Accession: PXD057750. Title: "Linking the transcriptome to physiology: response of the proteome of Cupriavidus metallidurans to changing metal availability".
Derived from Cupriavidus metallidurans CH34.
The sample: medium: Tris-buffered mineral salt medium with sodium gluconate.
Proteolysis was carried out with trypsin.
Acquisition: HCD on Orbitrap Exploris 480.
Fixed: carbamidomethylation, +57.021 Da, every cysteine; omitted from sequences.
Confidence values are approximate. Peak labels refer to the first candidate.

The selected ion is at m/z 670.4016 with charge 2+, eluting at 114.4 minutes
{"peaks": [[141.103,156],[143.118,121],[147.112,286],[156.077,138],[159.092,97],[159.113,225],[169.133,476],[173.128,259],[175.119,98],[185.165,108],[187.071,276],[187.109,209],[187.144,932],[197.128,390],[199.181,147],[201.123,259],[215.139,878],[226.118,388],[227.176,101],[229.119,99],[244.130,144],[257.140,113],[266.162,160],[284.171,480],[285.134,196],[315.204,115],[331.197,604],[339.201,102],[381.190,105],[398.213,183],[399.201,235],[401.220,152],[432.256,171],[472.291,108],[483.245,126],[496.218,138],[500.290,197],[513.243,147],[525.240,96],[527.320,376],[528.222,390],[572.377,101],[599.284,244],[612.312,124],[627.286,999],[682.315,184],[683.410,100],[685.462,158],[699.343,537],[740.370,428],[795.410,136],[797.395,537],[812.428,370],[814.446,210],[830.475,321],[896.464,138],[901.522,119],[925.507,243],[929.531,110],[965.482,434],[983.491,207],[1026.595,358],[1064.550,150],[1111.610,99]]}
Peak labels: {"147.11": "y1 +K", "331.20": "y3 +PS", "527.32": "y5 +PV", "683.41": "y7 +GV", "830.48": "y8 +F", "1026.60": "y10 +PV", "215.14": "b2 +TI", "197.13": "b2-H2O", "187.14": "a2", "401.22": "int PVFG"}
Possible peptides:
* TIVPVFGVPVPSK (very high)
Formula: C65H106N14O16; Precursor error: -1.8 ppm; Intensity explained: 27%; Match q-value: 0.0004; Organism: Cupriavidus metallidurans; Order not fixed by the main ion series: T1-I2, P4-V5, G7-V8, P9-V10, P11-S12
Probably mixed in: HFDQVIGVSVLLSVDNHK (3+, m/z 669.69): y2 284.17, b2 285.13, y3 398.21, y4 513.24, b4 528.22, y5 612.31, b5 627.29, y6 699.34, b6 740.37, b7 797.40, y7 812.43, b8 896.46, y8 925.51, b9 983.49, y10 1111.61